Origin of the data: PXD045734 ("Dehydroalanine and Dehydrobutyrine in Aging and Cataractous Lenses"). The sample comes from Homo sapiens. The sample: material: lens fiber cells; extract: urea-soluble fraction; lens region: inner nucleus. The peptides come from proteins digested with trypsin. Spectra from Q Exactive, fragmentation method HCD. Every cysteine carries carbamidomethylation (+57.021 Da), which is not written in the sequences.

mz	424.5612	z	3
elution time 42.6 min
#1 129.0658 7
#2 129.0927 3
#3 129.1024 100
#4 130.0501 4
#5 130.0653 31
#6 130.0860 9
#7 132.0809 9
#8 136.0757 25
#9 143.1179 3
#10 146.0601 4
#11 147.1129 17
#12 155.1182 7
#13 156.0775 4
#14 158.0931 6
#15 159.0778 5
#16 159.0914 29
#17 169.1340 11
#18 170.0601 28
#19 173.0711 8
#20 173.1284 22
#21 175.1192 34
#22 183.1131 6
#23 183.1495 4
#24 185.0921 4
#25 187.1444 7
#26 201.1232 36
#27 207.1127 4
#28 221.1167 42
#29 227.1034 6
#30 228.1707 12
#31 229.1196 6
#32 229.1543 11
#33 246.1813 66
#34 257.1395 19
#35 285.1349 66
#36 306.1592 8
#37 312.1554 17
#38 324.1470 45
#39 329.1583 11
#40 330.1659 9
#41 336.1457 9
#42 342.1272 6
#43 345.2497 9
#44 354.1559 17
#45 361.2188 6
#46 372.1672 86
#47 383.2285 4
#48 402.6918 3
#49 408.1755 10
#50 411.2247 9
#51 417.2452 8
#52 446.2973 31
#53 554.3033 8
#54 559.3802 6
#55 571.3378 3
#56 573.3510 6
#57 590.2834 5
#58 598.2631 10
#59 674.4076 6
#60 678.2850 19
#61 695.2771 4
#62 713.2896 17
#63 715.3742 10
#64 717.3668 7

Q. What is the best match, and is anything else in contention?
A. HFSPEDLTVKV
Chance of being right: 99%
Next best: none

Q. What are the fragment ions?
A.
- y3²⁺, 173.13
- y2-H2O, 228.17
- y2-NH3, 229.15
- y2, 246.18
- a2, 257.14
- b2, 285.13
- DLT-H2O internal, 312.16
- DLT internal, 330.17
- PED internal, 342.13
- y3, 345.25
- b3-H2O, 354.16
- b3, 372.17
- y4, 446.30
- y5, 559.38
- b5, 598.26
- y6, 674.41
- b6-H2O, 695.28
- b6, 713.29